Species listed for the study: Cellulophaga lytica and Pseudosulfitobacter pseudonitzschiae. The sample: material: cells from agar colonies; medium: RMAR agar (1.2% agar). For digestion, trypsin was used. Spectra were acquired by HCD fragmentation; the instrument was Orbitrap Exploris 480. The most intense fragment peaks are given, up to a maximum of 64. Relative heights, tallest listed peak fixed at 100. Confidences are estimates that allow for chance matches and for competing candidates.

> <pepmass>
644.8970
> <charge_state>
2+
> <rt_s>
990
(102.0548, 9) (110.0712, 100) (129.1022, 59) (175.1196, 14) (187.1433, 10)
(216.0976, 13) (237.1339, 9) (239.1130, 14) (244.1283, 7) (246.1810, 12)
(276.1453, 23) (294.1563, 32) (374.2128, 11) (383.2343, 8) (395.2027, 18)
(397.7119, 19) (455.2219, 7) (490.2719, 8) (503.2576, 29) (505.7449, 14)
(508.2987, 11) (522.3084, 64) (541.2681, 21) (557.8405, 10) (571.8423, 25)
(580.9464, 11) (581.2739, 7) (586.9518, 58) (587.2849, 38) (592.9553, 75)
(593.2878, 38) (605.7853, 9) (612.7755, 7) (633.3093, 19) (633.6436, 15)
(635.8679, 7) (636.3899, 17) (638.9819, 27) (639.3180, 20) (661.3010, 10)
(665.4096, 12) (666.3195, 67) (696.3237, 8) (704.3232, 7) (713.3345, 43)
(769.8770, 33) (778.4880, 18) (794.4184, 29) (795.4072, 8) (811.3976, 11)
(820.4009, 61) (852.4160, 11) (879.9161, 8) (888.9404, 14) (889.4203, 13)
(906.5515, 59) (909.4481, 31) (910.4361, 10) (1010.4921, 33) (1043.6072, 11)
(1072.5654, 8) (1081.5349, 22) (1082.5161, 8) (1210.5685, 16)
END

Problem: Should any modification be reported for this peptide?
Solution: Nope.

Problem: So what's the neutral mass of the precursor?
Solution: The value is 1287.779 Da, the product of (m/z − 1.00728) and 2.

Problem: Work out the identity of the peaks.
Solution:
110.0712 → imm H
129.1022 → y1-H2O
246.1810 → y2
522.3084 → b9 2+
571.8423 → b10 2+
665.4096 → b6
778.4880 → b7
906.5515 → b8
1043.6072 → b9

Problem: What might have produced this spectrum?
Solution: RLIPNAIQHVK
Estimated confidence: confident
Probable second peptide in the scan: GVHTLSQEATDKYEQAR (3+), giving y1 175.1196, b3 294.1563, y3 374.2128, b4 395.2027, y4 503.2576, y5 666.3195, y6 794.4184, b8 852.4160, y8 1010.4921, y10 1210.5685